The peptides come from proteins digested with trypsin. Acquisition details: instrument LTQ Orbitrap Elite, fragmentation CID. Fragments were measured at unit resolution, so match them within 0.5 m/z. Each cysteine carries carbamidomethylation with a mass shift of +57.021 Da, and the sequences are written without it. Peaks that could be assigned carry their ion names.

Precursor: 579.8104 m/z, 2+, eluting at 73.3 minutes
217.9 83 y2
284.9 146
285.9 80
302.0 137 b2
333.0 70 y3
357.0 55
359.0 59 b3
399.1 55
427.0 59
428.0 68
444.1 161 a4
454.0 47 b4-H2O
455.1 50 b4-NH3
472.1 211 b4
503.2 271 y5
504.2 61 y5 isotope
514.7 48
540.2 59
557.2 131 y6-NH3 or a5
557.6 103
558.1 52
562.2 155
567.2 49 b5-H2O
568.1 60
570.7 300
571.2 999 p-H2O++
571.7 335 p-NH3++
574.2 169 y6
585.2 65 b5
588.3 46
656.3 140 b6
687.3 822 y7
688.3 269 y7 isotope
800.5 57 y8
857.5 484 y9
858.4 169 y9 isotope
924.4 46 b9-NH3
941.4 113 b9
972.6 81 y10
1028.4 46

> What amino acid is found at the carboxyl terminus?
Lysine [K].

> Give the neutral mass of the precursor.
Using (m/z − 1.00728) × 2, the mass is 1157.606 Da.

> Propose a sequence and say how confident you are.
WDGLIAGLDAK (almost certain)

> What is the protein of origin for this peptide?
Amino acid ABC transporter substrate-binding protein (A4A59_07035, A0A154IR76, Rhizobium leguminosarum), residues 82 to 92; it is shared, with other genes numbering 17.